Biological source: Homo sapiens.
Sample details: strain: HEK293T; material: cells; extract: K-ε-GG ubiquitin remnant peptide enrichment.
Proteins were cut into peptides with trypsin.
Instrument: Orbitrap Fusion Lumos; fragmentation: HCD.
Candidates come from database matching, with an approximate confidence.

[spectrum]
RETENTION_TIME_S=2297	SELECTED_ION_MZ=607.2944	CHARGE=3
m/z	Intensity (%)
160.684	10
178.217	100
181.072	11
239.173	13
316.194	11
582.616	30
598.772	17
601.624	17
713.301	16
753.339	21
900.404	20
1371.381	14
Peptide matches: {"QK[+114.0429]QNLGHFTSDTSSR": "60%", "none of these": "40%"}
Measured neutral mass: 1818.861 Da
Assigned peaks: 601.624 [p-NH3³⁺]; 753.339 [y7]; 900.404 [y8]